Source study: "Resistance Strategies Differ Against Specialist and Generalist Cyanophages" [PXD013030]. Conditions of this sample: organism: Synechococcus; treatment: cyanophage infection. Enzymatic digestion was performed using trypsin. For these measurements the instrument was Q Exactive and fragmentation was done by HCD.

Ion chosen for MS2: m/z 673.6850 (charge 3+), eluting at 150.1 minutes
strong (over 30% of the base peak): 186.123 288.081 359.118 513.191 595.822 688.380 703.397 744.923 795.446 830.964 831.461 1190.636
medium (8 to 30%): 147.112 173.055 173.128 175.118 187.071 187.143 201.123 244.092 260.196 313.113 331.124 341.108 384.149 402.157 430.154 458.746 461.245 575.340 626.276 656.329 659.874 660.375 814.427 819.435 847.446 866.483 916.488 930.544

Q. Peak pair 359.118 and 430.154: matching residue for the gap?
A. Gap: 71.036 | Match: alanine (A) | Residue mass: 71.037

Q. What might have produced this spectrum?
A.
1. N[Deamidated]GDAATIGKPYVQGASVELK (0.98)

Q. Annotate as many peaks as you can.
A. y1 at 147.112 | b2 at 173.055 | internal-GK at 186.123 | internal-DA at 187.071 | internal-GDA at 244.092 | y2 at 260.196 | b3 at 288.081 | a4 at 331.124 | b4-H2O at 341.108 | b4 at 359.118 | a5 at 402.157 | b5 at 430.154 | b6-H2O at 513.191 | y5 at 575.340 | y11++ at 595.822 | b7-H2O at 626.276 | y12++ at 659.874 | y12++ iso1 at 660.375 | y13++ at 688.380 | y7 at 703.397 | y14++ at 744.923 | y15++ at 795.446 | y8-NH3 at 814.427 | y16++ at 830.964 | y8 at 831.461 | y17++ at 866.483 | y11 at 1190.636

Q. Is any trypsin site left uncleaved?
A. Zero.